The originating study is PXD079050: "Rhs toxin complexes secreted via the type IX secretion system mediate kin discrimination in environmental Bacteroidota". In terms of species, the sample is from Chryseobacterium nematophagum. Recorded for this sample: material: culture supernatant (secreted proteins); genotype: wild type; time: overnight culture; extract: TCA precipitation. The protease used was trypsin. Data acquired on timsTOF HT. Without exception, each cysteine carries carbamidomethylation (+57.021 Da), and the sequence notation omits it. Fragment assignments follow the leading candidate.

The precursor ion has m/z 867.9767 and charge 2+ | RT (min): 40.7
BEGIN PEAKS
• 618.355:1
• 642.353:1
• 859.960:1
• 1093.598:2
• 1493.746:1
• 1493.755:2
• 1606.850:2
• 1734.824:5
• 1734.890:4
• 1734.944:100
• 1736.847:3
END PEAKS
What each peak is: 618.355 -> y(6), 1093.598 -> y(10), 1493.755 -> y(14), 1606.850 -> y(15) +I, 1734.944 -> p
Likeliest peptide: KILGDDTFNLTATAVR
Confidence: 90%
Modified residues: none
Molecular formula: C76H127N21O25
Theoretical neutral mass: 1733.9312 Da
Precursor mass error: +4.4 ppm
Share of listed intensity explained: 87%
Backbone bonds with an ion: 4 of 15
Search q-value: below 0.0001
From protein: Aspartate-semialdehyde dehydrogenase (asd, A0A3M7TC53)
Species: Chryseobacterium nematophagum
Neutral mass: 1733.939 Da
Order not fixed by the main ion series: L3-D6, T7-L10, T11-R16